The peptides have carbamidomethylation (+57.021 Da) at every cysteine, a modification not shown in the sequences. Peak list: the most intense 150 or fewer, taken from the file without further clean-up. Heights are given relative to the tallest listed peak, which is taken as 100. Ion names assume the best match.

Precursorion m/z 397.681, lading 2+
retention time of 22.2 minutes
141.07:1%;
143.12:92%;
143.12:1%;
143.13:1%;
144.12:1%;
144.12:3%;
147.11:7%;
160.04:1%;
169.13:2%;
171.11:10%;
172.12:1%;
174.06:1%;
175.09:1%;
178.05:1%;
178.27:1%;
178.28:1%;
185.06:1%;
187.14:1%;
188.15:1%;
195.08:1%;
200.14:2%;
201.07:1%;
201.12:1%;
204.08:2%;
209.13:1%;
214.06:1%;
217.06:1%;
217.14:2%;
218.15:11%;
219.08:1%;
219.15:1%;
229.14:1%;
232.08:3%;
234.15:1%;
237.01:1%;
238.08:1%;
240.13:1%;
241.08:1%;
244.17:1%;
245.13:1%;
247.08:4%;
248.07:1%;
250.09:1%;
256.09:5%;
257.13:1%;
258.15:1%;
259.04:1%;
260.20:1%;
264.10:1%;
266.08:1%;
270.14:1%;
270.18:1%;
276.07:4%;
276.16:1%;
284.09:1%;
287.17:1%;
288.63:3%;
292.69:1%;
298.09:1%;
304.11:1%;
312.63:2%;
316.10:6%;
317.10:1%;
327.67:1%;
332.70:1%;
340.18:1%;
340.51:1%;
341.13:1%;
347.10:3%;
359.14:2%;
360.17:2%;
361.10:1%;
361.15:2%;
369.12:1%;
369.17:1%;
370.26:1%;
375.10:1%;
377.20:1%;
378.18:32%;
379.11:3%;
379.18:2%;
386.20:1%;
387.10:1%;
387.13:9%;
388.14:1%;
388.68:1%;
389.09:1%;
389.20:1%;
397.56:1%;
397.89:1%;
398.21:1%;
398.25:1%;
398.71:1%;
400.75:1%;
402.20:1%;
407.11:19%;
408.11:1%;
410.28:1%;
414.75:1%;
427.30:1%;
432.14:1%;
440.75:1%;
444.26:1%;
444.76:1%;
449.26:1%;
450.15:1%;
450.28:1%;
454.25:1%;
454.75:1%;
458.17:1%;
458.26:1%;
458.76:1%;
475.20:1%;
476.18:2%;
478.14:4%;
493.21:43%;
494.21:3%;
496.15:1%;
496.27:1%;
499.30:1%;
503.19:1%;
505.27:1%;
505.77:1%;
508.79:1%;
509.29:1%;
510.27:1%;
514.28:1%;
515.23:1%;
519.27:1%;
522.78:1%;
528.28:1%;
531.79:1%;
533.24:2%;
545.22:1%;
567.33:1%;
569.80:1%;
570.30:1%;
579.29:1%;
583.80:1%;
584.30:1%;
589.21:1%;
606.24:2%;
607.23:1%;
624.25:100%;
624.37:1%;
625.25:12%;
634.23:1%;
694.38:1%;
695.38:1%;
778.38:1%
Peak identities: 147.11 y1+ +K, 218.15 y2+ +A, 378.18 y3+ +C, 493.21 y4+ +D, 624.25 y5+ +M, 312.63 y5++, 369.17 y6++ +L, 171.11 b2+ +GL, 200.14 y2-H2O+, 201.12 y2-NH3+, 360.17 y3-H2O+, 361.15 y3-NH3+, 475.20 y4-H2O+, 476.18 y4-NH3+, 606.24 y5-H2O+, 607.23 y5-NH3+, 304.11 y5-NH3++, 143.12 a2+, 388.68 precursor-H2O++, 204.08 internal CA-CO, 217.14 internal LM-CO, 219.08 internal MD-CO, 232.08 internal CA, 245.13 internal LM, 247.08 internal MD, 248.07 internal DC-CO, 276.07 internal DC, 347.10 internal DCA, 407.11 internal MDC, 478.14 internal MDCA, 172.12 b2+ iso1, 219.15 y2+ iso1, 379.18 y3+ iso1, 408.11 internal MDC iso1, 494.21 y4+ iso1, 625.25 y5+ iso1
Match: GLMDCAK (0.99)
Mods: only the fixed ones
Molecular formula: C31H55N9O11S2
Theoretical neutral mass: 793.3462 Da
Intensity explained: 81%
From protein: Mitochondrial thiamine pyrophosphate carrier (SLC25A19, Q9HC21)
Residues: 264-270
Taxon: Homo sapiens
Order not shown by the fragments: none

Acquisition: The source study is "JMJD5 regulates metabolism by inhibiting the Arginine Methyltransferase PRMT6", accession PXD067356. Organisms in this study: Homo sapiens and Mus musculus. Experimental condition: genotype: JMJD5 wild type. Proteins were digested with trypsin. Measured on Orbitrap Fusion Lumos (HCD).